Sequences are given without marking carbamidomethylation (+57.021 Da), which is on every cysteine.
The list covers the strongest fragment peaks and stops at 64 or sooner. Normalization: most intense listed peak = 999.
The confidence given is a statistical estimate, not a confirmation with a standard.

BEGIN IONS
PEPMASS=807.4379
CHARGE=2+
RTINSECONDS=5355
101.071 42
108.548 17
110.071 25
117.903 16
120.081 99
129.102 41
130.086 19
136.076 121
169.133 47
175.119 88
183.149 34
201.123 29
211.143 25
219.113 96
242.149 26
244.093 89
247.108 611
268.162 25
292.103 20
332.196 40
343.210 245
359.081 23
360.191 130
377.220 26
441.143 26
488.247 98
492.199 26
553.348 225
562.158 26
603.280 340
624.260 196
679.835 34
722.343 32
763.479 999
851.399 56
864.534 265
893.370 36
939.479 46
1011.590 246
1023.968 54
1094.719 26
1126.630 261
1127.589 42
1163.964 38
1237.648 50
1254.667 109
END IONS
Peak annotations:
| m/z | ion |
|---|---|
| 101.071 | immonium Q |
| 120.081 | immonium F |
| 136.076 | immonium Y |
| 175.119 | y1 |
| 183.149 | int(PL-CO) |
| 211.143 | int(PL) |
| 219.113 | a2 |
| 242.149 | int(IQ) |
| 244.093 | int(QD) |
| 247.108 | b2 |
| 332.196 | a3 |
| 343.210 | y3 |
| 360.191 | b3 |
| 488.247 | b4 |
| 553.348 | y5 |
| 603.280 | b5 |
| 763.479 | y7 |
| 851.399 | b7 |
| 864.534 | y8 |
| 1011.590 | y9 |
| 1126.630 | y10 |
| 1237.648 | y11-NH3 |
| 1254.667 | y11 |
ID: [Delta:H(2)C(2)]-YGIQDFTPLPIPAR
Estimated confidence: fairly high, 90%
Monoisotopic mass: 1612.8613 Da; Backbone bonds with an ion: 9 of 13

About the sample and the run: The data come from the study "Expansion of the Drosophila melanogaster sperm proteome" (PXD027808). Sample source (organism): Drosophila melanogaster. The sample: strain: w1118; material: sperm from seminal vesicles; time: 7 days old; medium: cornmeal medium. Peptides were produced with trypsin as the protease. The data come from Q Exactive.